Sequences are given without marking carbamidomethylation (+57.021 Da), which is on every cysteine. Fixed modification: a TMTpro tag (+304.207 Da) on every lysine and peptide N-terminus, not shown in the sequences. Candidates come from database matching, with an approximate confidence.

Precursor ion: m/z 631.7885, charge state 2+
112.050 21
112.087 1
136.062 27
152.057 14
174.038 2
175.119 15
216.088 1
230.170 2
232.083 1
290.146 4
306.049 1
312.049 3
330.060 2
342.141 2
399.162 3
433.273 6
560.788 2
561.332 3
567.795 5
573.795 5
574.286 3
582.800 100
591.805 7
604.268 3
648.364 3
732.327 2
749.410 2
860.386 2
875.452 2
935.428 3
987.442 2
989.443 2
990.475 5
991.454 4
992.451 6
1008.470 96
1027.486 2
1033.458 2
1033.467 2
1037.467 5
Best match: QQSTGS(+79.97)DR - 95%
Precursor error: -0.0 ppm
Explained intensity: 39%
Bond coverage: 6 of 7
Taxon: Mus musculus
Fragment assignments:
112.050 21 none
112.087 1 immonium R-NH3
136.062 27 none
152.057 14 none
174.038 2 none
175.119 15 y_1
216.088 1 none
230.170 2 none
232.083 1 none
290.146 4 y_2
306.049 1 none
312.049 3 none
330.060 2 none
342.141 2 none
399.162 3 none
433.273 6 b_1
560.788 2 none
561.332 3 b_2
567.795 5 none
573.795 5 none
574.286 3 none
582.800 100 p-H3PO4(2+)
591.805 7 none
604.268 3 y_6-H3PO4
648.364 3 b_3
732.327 2 y_7-H3PO4
749.410 2 b_4
860.386 2 none
875.452 2 b_6-H3PO4
935.428 3 none
987.442 2 none
989.443 2 none
990.475 5 b_7-H3PO4
991.454 4 none
992.451 6 none
1008.470 96 none
1027.486 2 none
1033.458 2 none
1033.467 2 none
1037.467 5 none

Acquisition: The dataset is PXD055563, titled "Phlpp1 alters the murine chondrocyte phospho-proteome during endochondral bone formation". The sample is from Mus musculus. Digest: trypsin. Instrument: Orbitrap Fusion Lumos.